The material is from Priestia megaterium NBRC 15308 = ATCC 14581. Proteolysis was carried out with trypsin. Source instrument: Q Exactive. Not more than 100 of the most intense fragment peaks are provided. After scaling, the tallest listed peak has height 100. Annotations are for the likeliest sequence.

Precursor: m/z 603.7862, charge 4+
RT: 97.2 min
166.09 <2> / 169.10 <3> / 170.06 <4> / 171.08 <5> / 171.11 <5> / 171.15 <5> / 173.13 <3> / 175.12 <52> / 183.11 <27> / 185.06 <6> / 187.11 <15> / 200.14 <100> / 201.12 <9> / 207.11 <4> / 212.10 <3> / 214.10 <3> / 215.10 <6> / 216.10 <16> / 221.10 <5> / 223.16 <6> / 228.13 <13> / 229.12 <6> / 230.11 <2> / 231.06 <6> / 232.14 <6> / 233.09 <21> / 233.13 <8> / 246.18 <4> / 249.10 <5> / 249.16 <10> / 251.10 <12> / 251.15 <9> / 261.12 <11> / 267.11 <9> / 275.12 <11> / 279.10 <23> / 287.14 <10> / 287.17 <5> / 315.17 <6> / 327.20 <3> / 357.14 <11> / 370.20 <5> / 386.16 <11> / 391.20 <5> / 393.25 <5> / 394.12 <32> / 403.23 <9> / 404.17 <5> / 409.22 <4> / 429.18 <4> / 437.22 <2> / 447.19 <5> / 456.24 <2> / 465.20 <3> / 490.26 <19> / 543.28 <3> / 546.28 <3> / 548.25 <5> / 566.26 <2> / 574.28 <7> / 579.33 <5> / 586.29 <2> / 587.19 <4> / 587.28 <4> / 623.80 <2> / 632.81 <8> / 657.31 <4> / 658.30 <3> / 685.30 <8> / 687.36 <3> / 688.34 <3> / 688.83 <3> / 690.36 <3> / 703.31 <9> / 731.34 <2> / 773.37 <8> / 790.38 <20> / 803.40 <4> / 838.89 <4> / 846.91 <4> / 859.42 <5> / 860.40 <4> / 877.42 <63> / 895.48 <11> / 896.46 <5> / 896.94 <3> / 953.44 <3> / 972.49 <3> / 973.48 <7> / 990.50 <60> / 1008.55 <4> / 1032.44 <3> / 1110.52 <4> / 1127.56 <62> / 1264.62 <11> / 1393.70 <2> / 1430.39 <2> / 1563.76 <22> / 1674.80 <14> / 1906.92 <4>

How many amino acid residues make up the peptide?
Residues: 20.

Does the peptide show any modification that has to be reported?
Modifications to report: none.

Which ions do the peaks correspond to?
mz,ion
175.12,y1
403.23,y3
490.26,y4
790.38,y6
877.42,y7
990.50,y8
1127.56,y9
1264.62,y10
632.81,y10^2
1563.76,y13
846.91,y14^2
228.13,b2
391.20,b3
586.29,y5-18
587.28,y5-17
860.40,y7-17
972.49,y8-18
973.48,y8-17
1110.52,y9-17
623.80,y10-18^2
688.83,y11-17^2
773.37,y13-18^2
1674.80,y14-18
200.14,a2
171.11,GI internal
173.13,LS-28 internal
183.11,LS-18 internal
187.11,DV-28 internal
201.12,LS internal
215.10,DV internal
223.16,HL-28 internal
229.12,VE internal
231.06,DD internal
249.10,EH-18 internal
251.10,YD-28 internal
251.15,HL internal
267.11,EH internal
275.12,HH internal
279.10,YD internal
386.16,EHH-18 internal
394.12,YDD internal
404.17,EHH internal
437.22,GIEH internal

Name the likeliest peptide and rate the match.
NIYDDVEGIEHHLSWNSIDR (confidence 99%)
Probable co-eluting peptide: SGAVVEPYLSTQWFVK/3 at m/z 604.32, with b3 216.10, y2 246.18, b4 315.17, y3 393.25, b6 543.28, y4 579.33, y8 1008.55